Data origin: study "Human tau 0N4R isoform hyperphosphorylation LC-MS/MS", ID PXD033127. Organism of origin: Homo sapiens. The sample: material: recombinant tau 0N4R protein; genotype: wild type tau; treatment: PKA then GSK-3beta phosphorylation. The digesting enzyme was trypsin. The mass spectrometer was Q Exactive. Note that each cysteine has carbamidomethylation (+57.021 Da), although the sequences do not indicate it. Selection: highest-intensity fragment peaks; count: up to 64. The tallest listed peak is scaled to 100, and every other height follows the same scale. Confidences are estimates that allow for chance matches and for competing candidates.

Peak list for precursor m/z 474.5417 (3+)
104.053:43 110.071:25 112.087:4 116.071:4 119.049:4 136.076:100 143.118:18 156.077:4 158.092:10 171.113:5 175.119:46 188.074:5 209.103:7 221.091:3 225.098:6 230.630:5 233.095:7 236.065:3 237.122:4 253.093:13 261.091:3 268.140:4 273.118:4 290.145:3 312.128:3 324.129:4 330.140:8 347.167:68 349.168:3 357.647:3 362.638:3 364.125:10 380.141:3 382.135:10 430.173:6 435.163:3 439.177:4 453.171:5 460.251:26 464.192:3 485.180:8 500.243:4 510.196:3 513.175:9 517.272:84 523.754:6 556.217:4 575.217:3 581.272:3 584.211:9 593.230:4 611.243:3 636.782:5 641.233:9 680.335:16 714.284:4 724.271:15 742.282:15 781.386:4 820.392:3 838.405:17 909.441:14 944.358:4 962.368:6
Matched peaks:
mz,ion
175.119,y1 +R
290.145,y2 +D
347.167,y3 +G
460.251,y4 +L
230.630,y4++
517.272,y5 +G
680.335,y6 +Y
781.386,y7 +T
838.405,y8 +G
909.441,y9 +A
523.754,y10++ +H
581.272,y11++ +D
261.091,b2 +ME
513.175,b4 +DH
584.211,b5 +A
641.233,b6 +G
742.282,b7 +T
453.171,b8++ +Y
962.368,b9 +G
158.092,y1-NH3
273.118,y2-NH3
330.140,y3-NH3
500.243,y5-NH3
820.392,y8-H2O
636.782,y12-H2O++
724.271,b7-H2O
362.638,b7-H2O++
944.358,b9-H2O
233.095,a2
485.180,a4
556.217,a5
714.284,a7
143.118,internal GL-CO
171.113,internal GL
209.103,internal HA
221.091,internal YG
225.098,internal DH-CO
253.093,internal DH
324.129,internal DHA
364.125,internal EDH-H2O
382.135,internal EDH
104.053,Imm-M
110.071,Imm-H
112.087,Imm-R-NH3
136.076,Imm-Y
Possible sequences:
- MEDHAGTYGLGDR [very strong, 99%]
Chemical formula: C58H88N18O22S
Error: -0.6 ppm
Explained intensity: 91%
Bond coverage: 11 of 12
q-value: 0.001
Protein's organism: Homo sapiens
Order not fixed by the main ion series: M1-E2